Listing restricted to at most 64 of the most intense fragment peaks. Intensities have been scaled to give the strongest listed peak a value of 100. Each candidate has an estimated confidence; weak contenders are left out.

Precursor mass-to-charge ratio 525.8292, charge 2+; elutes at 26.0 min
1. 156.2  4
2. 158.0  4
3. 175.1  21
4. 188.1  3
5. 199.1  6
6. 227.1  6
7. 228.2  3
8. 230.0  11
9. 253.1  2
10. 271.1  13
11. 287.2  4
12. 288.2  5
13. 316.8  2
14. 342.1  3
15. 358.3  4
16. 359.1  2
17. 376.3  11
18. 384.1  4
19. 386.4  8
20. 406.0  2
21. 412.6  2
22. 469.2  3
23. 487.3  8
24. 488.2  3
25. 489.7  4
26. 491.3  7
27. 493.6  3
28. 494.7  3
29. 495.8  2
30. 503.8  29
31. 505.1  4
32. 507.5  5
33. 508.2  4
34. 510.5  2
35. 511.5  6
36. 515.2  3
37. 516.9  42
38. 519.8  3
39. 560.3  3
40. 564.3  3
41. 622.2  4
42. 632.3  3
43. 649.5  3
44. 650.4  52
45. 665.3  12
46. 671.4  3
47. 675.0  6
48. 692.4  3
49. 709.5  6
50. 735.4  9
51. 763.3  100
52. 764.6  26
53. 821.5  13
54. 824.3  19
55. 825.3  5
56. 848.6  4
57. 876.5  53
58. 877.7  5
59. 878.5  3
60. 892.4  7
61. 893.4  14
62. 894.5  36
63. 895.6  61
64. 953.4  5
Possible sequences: {"[+229.1629]-GVTYLLR": "99%"}
Backbone bonds with an ion: 6 of 6
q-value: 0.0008
Source protein: Alpha-1B-glycoprotein (A1bg, Q19LI2)
Protein positions: 159-165
Precursor neutral mass: 1049.644 Da
Order taken from the database: none
Explained peaks: 175.1: y1; 271.1: y2-NH3; 287.2: b1; 288.2: y2; 358.3: a2; 386.4: b2; 469.2: b3-H2O; 487.3: b3; 488.2: b3 iso1; 516.9: prec-H2O^2+; 564.3: y4; 632.3: b4-H2O; 650.4: b4; 665.3: y5; 735.4: a5; 763.3: b5; 764.6: y6; 876.5: b6

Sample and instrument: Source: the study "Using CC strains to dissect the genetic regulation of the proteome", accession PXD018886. Origin (species): Mus musculus. Recorded for this sample: material: liver; strain: Collaborative Cross inbred strains (mixed); mixed: 10 Collaborative Cross mice of both sexes plus pooled reference channel. Proteolysis was carried out with trypsin. MS instrument: Orbitrap Fusion Lumos | fragmentation: CID. Expect fragment mass errors of up to 0.5 m/z.